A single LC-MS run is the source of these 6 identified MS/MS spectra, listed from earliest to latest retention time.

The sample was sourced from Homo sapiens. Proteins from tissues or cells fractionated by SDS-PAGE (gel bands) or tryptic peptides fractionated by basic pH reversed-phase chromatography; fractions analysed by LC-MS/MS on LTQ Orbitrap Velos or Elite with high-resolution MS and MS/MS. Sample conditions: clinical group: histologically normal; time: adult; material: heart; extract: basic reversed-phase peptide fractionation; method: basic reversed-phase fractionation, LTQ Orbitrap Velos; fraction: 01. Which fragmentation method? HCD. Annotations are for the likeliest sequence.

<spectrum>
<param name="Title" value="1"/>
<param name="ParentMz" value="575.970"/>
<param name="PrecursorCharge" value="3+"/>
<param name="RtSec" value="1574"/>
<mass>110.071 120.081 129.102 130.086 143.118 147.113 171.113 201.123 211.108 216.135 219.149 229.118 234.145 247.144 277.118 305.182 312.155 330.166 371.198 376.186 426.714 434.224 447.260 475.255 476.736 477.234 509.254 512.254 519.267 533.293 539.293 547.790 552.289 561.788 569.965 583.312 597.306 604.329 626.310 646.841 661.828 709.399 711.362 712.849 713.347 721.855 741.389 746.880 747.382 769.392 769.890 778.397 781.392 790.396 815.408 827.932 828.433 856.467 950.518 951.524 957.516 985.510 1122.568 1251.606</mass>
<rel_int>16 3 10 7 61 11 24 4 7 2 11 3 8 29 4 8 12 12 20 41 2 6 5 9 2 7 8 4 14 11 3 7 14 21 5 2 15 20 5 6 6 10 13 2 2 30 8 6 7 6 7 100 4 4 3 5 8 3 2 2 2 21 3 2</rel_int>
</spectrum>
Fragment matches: y1 +K 147.113; y2 +S 234.145; y3 +A 305.182; y4 +E 434.224; y5 +V 533.293; y6 +A 604.329; y7 +H 741.389; y7++ 371.198; y9++ +FE 509.254; y13++ 721.855; y14++ +I 778.397; y14+++ 519.267; y15++ +V 827.932; y15+++ 552.289; b2 +AV 171.113; b7 709.399; b8 +F 856.467; b9 +E 985.510; b10 +H 1122.568; b10++ 561.788; b11++ +A 597.306; b12++ +V 646.841; b13++ +E 711.362; b14++ +A 746.880; b15++ +S 790.396; y1-H2O 129.102; y1-NH3 130.086; y2-H2O 216.135; y8-H2O++ 426.714; y13-H2O++ 712.849; y13-NH3++ 713.347; y14-H2O++ 769.392; y14-NH3++ 769.890; b15-H2O++ 781.392; a2 143.118; a9 957.516; prec-H2O+++ 569.965; internal-VE-CO 201.123; internal-VE-H2O 211.108; internal-VE 229.118; internal-FE 277.118; imm H 110.071; imm F 120.081; b14++ isotope 747.382; y15++ isotope 828.433
Assignment: AVIGRPDFEHAVEASK
Confidence in the match: 0.99
Protein: Nebulette (NEBL, O76041)
Protein positions: 209-224
Protein's organism: Homo sapiens
Neutral mass: 1724.888 Da

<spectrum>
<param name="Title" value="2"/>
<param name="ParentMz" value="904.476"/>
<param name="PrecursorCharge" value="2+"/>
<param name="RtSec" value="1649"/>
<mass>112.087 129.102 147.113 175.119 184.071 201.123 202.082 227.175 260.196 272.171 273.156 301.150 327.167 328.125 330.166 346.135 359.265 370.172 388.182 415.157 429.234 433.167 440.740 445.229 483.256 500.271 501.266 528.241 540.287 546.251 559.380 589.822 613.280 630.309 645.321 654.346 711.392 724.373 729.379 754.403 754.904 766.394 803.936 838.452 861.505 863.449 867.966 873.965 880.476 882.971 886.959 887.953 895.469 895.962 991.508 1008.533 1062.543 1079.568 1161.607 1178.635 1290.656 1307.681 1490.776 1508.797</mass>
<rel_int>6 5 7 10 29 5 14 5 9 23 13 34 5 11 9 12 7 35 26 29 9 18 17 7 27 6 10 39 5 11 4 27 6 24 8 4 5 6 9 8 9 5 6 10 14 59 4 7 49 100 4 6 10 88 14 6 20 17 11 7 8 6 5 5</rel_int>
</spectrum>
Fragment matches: y1 +R 175.119; y2 +P 272.171; y8 880.476; y8++ 440.740; y9 +Q 1008.533; y10 +A 1079.568; y10++ 540.287; y11 +V 1178.635; y11++ 589.822; y12 +E 1307.681; y12++ 654.346; y14++ +SL 754.403; y15++ +V 803.936; b2 +[Carbamyl]-SA 202.082; b3 +V 301.150; b4 +S 388.182; b5 +L 501.266; b6 +E 630.309; b7 +V 729.379; y7-NH3 766.394; y8-NH3 863.449; y9-NH3 991.508; y10-NH3 1062.543; y12-NH3 1290.656; y14-NH3 1490.776; b2-H2O 184.071; b4-H2O 370.172; b5-H2O 483.256; a3 273.156; prec-H2O++ 895.469; prec-NH3++ 895.962; internal-SL 201.123; internal-SLE 330.166; internal-VSLE 429.234; imm R-NH3 112.087; y14++ isotope 754.904
Assignment: [Carbamyl]-SAVSLEVAQPGPSNRPR
Confidence in the match: 0.99
Protein: Basement membrane-specific heparan sulfate proteoglycan core protein (HSPG2, P98160)
Protein positions: 1507-1523
Protein's organism: Homo sapiens
Neutral mass: 1806.937 Da

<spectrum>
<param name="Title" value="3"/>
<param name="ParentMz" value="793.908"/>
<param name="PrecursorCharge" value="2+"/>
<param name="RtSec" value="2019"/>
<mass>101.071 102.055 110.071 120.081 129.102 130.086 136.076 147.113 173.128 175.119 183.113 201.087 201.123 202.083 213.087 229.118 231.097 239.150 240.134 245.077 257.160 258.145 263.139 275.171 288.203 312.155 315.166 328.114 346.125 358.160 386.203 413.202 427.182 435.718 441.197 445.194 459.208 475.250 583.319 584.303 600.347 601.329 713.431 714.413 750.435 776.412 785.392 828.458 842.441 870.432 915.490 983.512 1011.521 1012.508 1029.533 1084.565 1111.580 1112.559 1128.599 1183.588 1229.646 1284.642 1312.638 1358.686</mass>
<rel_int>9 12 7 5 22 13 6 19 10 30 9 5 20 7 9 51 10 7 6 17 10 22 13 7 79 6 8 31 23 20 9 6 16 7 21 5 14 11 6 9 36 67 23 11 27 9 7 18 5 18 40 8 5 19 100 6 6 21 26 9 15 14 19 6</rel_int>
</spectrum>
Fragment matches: y1 +R 175.119; y2 +L 288.203; y5 +PTN[Deamidated] 601.329; y6 +I 714.413; y7 +N 828.458; y8 +S 915.490; y9 +N 1029.533; y10 +V 1128.599; y11 +T 1229.646; y12 +E 1358.686; b2 +ID 229.118; b3 +E 358.160; b4 +T 459.208; y3-NH3 386.203; y5-H2O 583.319; y5-NH3 584.303; y9-H2O 1011.521; y9-NH3 1012.508; y10-NH3 1111.580; b4-H2O 441.197; a2 201.123; prec-NH3++ 785.392; internal-NS 202.083; internal-ET-H2O 213.087; internal-ET 231.097; internal-DE 245.077; internal-TVN 315.166; internal-DET-H2O 328.114; internal-DET 346.125; internal-DETV 445.194; imm E 102.055
Assignment: IDETVNSNIPTN[Deamidated]LR
Confidence in the match: 0.99
Protein: Fibrinogen beta chain (FGB, P02675)
Protein positions: 183-196
Protein's organism: Homo sapiens
Neutral mass: 1585.801 Da

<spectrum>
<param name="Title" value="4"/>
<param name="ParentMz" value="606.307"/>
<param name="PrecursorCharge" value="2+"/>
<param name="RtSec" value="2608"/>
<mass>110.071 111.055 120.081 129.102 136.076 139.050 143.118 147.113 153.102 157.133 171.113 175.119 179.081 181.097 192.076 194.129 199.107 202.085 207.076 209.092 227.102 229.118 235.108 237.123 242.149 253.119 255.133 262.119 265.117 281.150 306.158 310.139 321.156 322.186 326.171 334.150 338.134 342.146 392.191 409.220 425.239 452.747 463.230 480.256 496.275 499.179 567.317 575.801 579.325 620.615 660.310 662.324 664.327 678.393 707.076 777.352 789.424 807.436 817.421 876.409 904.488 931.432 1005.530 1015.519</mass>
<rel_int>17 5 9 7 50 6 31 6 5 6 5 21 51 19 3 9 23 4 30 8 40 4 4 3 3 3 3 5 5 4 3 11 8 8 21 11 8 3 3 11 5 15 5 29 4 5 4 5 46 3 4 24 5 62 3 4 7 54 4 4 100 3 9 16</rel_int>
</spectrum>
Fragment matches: y1 +R 175.119; y3 +AY 409.220; y4 +A 480.256; y5 +V 579.325; y6 +V 678.393; y7 +E 807.436; y8 +P 904.488; y8++ 452.747; y9 +T 1005.530; b1 +[Carbamyl]-Y 207.076; y2-NH3 321.156; y3-NH3 392.191; y4-NH3 463.230; y7-H2O 789.424; a1 179.081; internal-VA-CO 143.118; internal-VA 171.113; internal-TP-H2O 181.097; internal-TP 199.107; internal-PE-H2O 209.092; internal-PE 227.102; internal-EV 229.118; internal-AY 235.108; internal-VAA 242.149; internal-PEV 326.171; internal-PEVV 425.239; internal-PEVVA 496.275; internal-PEVVAA 567.317; imm Y 136.076
Assignment: [Carbamyl]-YTPEVVAAYR
Confidence in the match: 0.99
Protein: Myosin-7 (MYH7, P12883)
Protein positions: 134-143
Protein's organism: Homo sapiens
Neutral mass: 1210.599 Da

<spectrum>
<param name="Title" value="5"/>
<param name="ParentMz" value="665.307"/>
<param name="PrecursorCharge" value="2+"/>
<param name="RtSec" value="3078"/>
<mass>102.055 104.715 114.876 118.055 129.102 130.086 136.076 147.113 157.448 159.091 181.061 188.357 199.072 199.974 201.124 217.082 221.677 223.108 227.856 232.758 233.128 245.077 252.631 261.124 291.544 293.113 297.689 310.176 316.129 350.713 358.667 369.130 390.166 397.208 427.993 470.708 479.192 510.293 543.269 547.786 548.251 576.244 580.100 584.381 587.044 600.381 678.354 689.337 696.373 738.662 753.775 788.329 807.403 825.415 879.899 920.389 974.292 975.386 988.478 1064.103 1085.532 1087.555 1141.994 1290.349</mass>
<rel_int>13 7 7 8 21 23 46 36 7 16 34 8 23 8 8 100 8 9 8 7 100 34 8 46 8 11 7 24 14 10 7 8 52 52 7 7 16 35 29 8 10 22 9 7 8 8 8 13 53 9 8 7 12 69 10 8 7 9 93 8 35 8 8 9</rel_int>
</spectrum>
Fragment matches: y1 +K 147.113; y2 +Y 310.176; y3 +S 397.208; y4 +L 510.293; y5 +W 696.373; y6 +E 825.415; y7 +Y 988.478; y8 +P 1085.532; y8++ 543.269; b2 +DQ[Deamidated] 245.077; y1-H2O 129.102; y1-NH3 130.086; y6-H2O 807.403; a2 217.082; internal-LS 201.124; internal-PY-CO 233.128; internal-PY 261.124; internal-YE 293.113; internal-EW 316.129; internal-Q[Deamidated]PY 390.166; internal-YEW 479.192; internal-PYEW 576.244; imm E 102.055; imm Y 136.076; imm W 159.091
Assignment: DQ[Deamidated]PYEWLSYK
Confidence in the match: 0.99
Protein: Long-chain-fatty-acid--CoA ligase 1 (ACSL1, P33121)
Protein positions: 115-124
Protein's organism: Homo sapiens
Neutral mass: 1328.599 Da

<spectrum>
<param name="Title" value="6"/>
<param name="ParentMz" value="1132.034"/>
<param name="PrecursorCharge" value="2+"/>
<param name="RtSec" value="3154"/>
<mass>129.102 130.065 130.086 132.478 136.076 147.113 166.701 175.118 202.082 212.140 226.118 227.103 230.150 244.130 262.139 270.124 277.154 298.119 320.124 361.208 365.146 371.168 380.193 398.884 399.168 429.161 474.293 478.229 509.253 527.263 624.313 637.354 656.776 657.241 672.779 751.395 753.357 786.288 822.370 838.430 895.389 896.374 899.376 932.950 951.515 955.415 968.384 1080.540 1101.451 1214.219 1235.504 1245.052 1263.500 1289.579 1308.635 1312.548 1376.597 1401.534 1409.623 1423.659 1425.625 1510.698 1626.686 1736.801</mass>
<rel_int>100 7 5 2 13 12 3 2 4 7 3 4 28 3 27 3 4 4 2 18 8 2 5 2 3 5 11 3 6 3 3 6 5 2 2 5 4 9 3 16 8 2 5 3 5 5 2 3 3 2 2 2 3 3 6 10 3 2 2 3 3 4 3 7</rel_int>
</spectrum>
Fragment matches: y1 +K 147.113; y2 +D 262.139; y3 +V 361.208; y4 +L 474.293; y5 +Y 637.354; y6 +N 751.395; y7 +S 838.430; y8 +I 951.515; y12 1308.635; y13 +D 1423.659; y14 +S 1510.698; y16 +PE 1736.801; y17++ +K 932.950; b2 +[Gln->pyro-Glu]-QW 298.119; b3 +T 399.168; b4 +K 527.263; b5 +P 624.313; b6 +E 753.357; b8 +SD 955.415; b12 1312.548; b12++ 656.776; b13 +I 1425.625; b15 +SN 1626.686; b16++ +Y 895.389; y1-H2O 129.102; y1-NH3 130.086; y2-H2O 244.130; b4-H2O 509.253; b7-H2O 822.370; a2 270.124; a3 371.168; internal-SN 202.082; internal-TK-H2O 212.140; internal-PE 227.103; internal-TK 230.150; internal-YL 277.154; internal-SNY 365.146; internal-PESD 429.161; internal-ISNY 478.229; imm Y 136.076
Assignment: [Gln->pyro-Glu]-QWTKPESDGGNEISNYLVDK
Confidence in the match: 0.99
Protein: Titin (TTN, Q8WZ42)
Protein positions: 30186-30205
Protein's organism: Homo sapiens
Neutral mass: 2262.053 Da